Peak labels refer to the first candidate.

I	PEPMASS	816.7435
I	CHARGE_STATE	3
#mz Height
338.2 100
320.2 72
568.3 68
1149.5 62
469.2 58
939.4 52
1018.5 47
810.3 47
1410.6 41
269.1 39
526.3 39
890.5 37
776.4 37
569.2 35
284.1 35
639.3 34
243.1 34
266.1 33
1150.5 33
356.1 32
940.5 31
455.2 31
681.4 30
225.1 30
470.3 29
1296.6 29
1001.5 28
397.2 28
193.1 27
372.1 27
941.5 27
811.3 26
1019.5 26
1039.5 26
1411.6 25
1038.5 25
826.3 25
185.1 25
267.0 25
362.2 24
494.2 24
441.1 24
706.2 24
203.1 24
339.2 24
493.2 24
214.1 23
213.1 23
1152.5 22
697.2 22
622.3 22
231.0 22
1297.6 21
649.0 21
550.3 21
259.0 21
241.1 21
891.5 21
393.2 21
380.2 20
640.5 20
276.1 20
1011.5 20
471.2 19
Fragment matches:
y2 284.1
y3 397.2
y4 526.3
y5 639.3
y6 776.4
y7 890.5
y8 1018.5
y9 1149.5
y10 1296.6
y10++ 649.0
y11 1410.6
y11++ 706.2
b3 338.2
b4 469.2
b5 568.3
b6 681.4
b7 810.3
b8 939.4
b9 1038.5
b10 1152.5
y2-H2O 266.1
y3-NH3 380.2
y5-NH3 622.3
y8-NH3 1001.5
b5-H2O 550.3
b3-H2O or y5++ 320.2
b7 isotope 811.3
y7 isotope 891.5
b8 isotope 940.5
y8 isotope 1019.5
y9 isotope 1150.5
y10 isotope 1297.6
y11 isotope 1411.6
Possible peptides:
* ISHMVIEEVNFMQNHLEIEK[+8.0142] (prob. 99%)
Modified residues: a heavy SILAC label on K20
Mass error: +0.7 ppm
Intensity explained: 61%
Backbone bonds with an ion: 16 of 19
Source protein: Shootin-1 (SHTN1, A0MZ66)
Species: Homo sapiens
Observed mass: 2447.209 Da
Residues whose order the peaks leave open: I1-H3, E19-K20

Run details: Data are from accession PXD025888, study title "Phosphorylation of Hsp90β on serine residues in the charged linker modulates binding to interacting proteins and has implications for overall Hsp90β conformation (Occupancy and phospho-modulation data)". The sample was taken from Homo sapiens. The instrument was Orbitrap Fusion. Fragment m/z values are accurate only to about 0.5.